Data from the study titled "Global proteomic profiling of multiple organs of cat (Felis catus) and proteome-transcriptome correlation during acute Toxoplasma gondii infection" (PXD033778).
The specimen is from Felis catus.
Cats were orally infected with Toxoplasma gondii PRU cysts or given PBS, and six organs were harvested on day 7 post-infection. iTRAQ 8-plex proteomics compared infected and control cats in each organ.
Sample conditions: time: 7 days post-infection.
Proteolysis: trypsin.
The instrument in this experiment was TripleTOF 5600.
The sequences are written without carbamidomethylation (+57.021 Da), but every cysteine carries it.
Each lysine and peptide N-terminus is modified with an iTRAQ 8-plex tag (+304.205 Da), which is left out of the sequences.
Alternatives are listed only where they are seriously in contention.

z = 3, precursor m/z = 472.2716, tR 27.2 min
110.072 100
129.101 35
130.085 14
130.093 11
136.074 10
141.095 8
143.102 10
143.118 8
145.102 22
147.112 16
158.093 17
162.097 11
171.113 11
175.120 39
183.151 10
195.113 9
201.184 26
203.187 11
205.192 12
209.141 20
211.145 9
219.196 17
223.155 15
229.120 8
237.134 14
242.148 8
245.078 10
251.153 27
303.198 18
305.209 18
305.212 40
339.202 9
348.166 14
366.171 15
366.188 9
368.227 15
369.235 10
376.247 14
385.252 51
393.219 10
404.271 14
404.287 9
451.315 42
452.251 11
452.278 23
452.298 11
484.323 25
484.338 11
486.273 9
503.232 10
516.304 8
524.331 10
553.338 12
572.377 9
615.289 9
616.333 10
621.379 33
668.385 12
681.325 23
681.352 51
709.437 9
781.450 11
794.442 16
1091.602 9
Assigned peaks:
y1: 175.120
y3: 385.252
y4: 484.323
y5: 621.379
b1: 452.278
b3: 681.352
b4: 794.442
y1-17: 158.093
y3-17: 368.227
immonium H: 110.072
whole tag: 305.212
Plausible peptides:
  FNDIHVPIR 99%
Modifications: only the fixed ones; Calculated monoisotopic mass: 1413.8035 Da; Explained intensity: 37%; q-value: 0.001; Organism: Felis catus; Observed mass: 1413.793 Da